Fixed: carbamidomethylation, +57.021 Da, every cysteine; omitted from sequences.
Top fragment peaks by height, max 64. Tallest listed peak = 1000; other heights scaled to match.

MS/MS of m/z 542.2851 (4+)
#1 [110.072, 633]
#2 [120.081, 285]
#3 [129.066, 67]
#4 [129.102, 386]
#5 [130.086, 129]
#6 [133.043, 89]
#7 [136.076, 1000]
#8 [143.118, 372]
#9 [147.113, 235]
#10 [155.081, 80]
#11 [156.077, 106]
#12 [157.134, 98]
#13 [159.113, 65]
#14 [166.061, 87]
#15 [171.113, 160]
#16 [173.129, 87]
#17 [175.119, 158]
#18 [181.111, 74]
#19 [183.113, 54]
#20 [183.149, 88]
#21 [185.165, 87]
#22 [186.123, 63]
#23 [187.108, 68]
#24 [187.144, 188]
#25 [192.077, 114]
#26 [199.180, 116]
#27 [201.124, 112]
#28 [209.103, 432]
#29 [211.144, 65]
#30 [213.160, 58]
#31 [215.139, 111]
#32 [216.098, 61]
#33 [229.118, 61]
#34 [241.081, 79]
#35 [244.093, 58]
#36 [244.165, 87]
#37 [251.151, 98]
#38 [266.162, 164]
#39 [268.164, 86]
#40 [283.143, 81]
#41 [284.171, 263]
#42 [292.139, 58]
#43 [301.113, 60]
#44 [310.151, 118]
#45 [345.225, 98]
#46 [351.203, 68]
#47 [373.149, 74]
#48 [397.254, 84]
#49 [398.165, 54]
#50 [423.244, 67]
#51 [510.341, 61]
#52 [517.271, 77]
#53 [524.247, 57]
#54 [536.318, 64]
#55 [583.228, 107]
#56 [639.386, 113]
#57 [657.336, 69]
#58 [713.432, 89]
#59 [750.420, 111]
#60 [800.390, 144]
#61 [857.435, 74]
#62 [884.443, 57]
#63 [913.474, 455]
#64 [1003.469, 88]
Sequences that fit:
* AHTLLGKEEEQYQELLHK | 0.90
Modified residues: none
Elemental formula: C96H152N26O31
Monoisotopic mass: 2165.1117 Da
Explained intensity: 60%
Fragment annotation:
#1 [110.072, 633] "imm H"
#2 [120.081, 285] "none"
#3 [129.066, 67] "none"
#4 [129.102, 386] "y(1)-H2O+"
#5 [130.086, 129] "y(1)-NH3+"
#6 [133.043, 89] "none"
#7 [136.076, 1000] "imm Y"
#8 [143.118, 372] "int(LG-CO)"
#9 [147.113, 235] "y(1)+"
#10 [155.081, 80] "none"
#11 [156.077, 106] "none"
#12 [157.134, 98] "none"
#13 [159.113, 65] "none"
#14 [166.061, 87] "none"
#15 [171.113, 160] "int(LG)"
#16 [173.129, 87] "none"
#17 [175.119, 158] "none"
#18 [181.111, 74] "a(2)+"
#19 [183.113, 54] "none"
#20 [183.149, 88] "none"
#21 [185.165, 87] "none"
#22 [186.123, 63] "int(GK)"
#23 [187.108, 68] "none"
#24 [187.144, 188] "int(TL-CO)"
#25 [192.077, 114] "none"
#26 [199.180, 116] "none"
#27 [201.124, 112] "none"
#28 [209.103, 432] "b(2)+"
#29 [211.144, 65] "none"
#30 [213.160, 58] "none"
#31 [215.139, 111] "int(TL)"
#32 [216.098, 61] "none"
#33 [229.118, 61] "none"
#34 [241.081, 79] "none"
#35 [244.093, 58] "none"
#36 [244.165, 87] "none"
#37 [251.151, 98] "int(LH)"
#38 [266.162, 164] "y(2)-H2O+"
#39 [268.164, 86] "none"
#40 [283.143, 81] "none"
#41 [284.171, 263] "y(2)+"
#42 [292.139, 58] "b(3)-H2O+"
#43 [301.113, 60] "none"
#44 [310.151, 118] "b(3)+"
#45 [345.225, 98] "none"
#46 [351.203, 68] "none"
#47 [373.149, 74] "none"
#48 [397.254, 84] "y(3)+"
#49 [398.165, 54] "none"
#50 [423.244, 67] "none"
#51 [510.341, 61] "y(4)+"
#52 [517.271, 77] "none"
#53 [524.247, 57] "none"
#54 [536.318, 64] "b(5)+"
#55 [583.228, 107] "none"
#56 [639.386, 113] "y(5)+"
#57 [657.336, 69] "none"
#58 [713.432, 89] "none"
#59 [750.420, 111] "y(6)-NH3+"
#60 [800.390, 144] "none"
#61 [857.435, 74] "none"
#62 [884.443, 57] "none"
#63 [913.474, 455] "y(7)-NH3+"
#64 [1003.469, 88] "none"

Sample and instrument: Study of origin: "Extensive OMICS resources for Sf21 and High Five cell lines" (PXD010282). The study covers Spodoptera frugiperda and Trichoplusia ni. Conditions of this sample: strain: Sf21; material: cells; extract: tryptic peptides, high pH reversed-phase prefractionated; method: MaxQuant Andromeda peak list, HCD FTMS. The protease here was trypsin. Fragment m/z values are singly charged equivalents where a charge could be assigned, and as recorded otherwise.